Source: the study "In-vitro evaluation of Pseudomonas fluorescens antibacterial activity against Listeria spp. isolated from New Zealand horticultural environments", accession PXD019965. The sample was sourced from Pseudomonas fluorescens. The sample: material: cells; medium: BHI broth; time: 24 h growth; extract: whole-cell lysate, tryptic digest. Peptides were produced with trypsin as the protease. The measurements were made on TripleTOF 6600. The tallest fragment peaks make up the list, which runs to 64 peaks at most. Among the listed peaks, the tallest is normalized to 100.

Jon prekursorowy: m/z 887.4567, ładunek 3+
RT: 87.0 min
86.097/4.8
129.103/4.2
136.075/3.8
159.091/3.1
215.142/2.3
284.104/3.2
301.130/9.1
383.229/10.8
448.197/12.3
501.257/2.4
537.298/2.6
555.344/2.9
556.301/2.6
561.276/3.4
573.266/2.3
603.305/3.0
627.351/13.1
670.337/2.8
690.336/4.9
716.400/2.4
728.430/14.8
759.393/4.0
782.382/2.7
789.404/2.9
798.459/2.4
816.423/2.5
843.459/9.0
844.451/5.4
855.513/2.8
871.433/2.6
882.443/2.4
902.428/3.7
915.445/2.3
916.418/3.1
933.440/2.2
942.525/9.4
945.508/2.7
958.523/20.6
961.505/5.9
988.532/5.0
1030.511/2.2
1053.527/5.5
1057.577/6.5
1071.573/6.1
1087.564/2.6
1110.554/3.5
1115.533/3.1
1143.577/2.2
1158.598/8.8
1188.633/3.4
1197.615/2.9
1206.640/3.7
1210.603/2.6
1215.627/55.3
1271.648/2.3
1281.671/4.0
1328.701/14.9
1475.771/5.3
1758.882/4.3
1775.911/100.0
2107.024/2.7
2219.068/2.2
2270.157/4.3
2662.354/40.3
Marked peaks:
- y6, 603.305
- y7 +L, 716.400
- y9 +IE, 958.523
- y10 +V, 1057.577
- y12 +SH, 1281.671
- y17++, 915.445
- y19++ +FE, 1053.527
- y20 +L, 2219.068
- b5, 555.344
- b8 +FEN, 945.508
- b12++, 690.336
- y1-H2O, 129.103
- a2, 215.142
- imm L/I, 86.097
- imm Y, 136.075
Likeliest peptide: EIAKLFENEAAYSHVIELNVDGAK (confidence 90%)
PTMs: none
Matched intensity: 15%
Bonds covered: 9 of 23
Source protein: Large ribosomal subunit protein bL25 (rplY, A0AAE2U4I8)
Position in protein: 48-71
Organism: Pseudomonas fluorescens
Neutral mass: 2659.348 Da
Order not fixed by the main ion series: E1-K4, F6-E7, E9-Y12, S13-H14, I16-E17, N19-K24